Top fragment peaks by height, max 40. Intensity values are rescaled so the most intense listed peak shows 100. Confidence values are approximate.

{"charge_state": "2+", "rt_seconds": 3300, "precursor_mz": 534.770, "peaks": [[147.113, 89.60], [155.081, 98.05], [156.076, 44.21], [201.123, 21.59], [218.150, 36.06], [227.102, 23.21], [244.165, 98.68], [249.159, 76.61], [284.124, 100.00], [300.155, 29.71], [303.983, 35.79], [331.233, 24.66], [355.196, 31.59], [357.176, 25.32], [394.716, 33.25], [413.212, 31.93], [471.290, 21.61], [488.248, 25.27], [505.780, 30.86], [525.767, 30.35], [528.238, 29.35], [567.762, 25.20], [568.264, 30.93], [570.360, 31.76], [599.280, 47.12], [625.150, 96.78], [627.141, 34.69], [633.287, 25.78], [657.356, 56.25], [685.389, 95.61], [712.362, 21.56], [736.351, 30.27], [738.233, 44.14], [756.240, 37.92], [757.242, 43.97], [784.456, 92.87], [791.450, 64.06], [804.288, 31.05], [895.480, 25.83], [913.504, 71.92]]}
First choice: QDLLADVGTH, probability 0.90
Modifications: none; Formula: C45H73N13O17; Calculated monoisotopic mass: 1067.5247 Da; Intensity explained: 12%; Bond coverage: 5 of 9; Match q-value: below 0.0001; Source protein: Protein FAM151A (FAM151A, F1N3E9); Measured neutral mass: 1067.525 Da; Stretches of unproven order: Q1-L3, V7-T9
Fragment assignments: [(156.076, "y1"), (357.176, "b3"), (413.212, "y4"), (525.767, "precursor-H2O^2+"), (528.238, "y5"), (599.280, "y6"), (712.362, "y7")]

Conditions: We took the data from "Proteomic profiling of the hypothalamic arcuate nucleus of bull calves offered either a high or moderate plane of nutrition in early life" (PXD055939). The specimen is from Bos taurus. Conditions of this sample: material: hypothalamic arcuate nucleus. Digestion: trypsin. Note that the data were acquired on Q Exactive HF with HCD fragmentation.